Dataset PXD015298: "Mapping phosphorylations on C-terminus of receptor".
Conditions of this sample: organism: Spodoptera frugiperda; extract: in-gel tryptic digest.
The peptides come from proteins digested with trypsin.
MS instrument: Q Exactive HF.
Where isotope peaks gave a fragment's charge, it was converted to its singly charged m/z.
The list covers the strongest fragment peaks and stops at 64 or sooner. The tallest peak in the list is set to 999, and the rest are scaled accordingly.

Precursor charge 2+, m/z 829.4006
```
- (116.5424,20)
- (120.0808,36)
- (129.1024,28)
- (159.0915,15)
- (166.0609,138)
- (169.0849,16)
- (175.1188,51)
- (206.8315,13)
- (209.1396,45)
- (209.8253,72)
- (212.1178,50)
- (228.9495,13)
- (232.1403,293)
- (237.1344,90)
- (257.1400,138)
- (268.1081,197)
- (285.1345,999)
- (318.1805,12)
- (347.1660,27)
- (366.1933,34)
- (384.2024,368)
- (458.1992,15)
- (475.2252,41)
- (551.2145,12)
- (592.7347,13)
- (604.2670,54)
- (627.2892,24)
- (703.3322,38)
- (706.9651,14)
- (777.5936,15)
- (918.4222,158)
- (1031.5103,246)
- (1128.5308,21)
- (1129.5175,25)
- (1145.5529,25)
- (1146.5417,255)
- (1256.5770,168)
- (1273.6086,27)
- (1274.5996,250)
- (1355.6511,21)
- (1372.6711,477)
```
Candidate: FHVQN[+0.9840]LSQVEQDGR
Estimated confidence: 0.75
Competing matches: FHVQ[+0.9840]NLSQVEQDGR - 0.20
Precursor neutral mass: 1656.787 Da
Matched peaks (top candidate):
```
- (116.5424,20) "none"
- (120.0808,36) "imm F"
- (129.1024,28) "none"
- (159.0915,15) "none"
- (166.0609,138) "none"
- (169.0849,16) "none"
- (175.1188,51) "y1"
- (206.8315,13) "none"
- (209.1396,45) "int(HV-CO)"
- (209.8253,72) "none"
- (212.1178,50) "none"
- (228.9495,13) "none"
- (232.1403,293) "y2"
- (237.1344,90) "int(HV)"
- (257.1400,138) "a2"
- (268.1081,197) "none"
- (285.1345,999) "b2"
- (318.1805,12) "none"
- (347.1660,27) "y3"
- (366.1933,34) "b3-H2O"
- (384.2024,368) "b3"
- (458.1992,15) "y4-NH3"
- (475.2252,41) "y4"
- (551.2145,12) "none"
- (592.7347,13) "none"
- (604.2670,54) "y5"
- (627.2892,24) "b5"
- (703.3322,38) "y6"
- (706.9651,14) "none"
- (777.5936,15) "none"
- (918.4222,158) "y8"
- (1031.5103,246) "y9"
- (1128.5308,21) "y10-H2O"
- (1129.5175,25) "y10-NH3"
- (1145.5529,25) "none"
- (1146.5417,255) "y10"
- (1256.5770,168) "y11-H2O"
- (1273.6086,27) "none"
- (1274.5996,250) "y11"
- (1355.6511,21) "y12-H2O"
- (1372.6711,477) "none"
```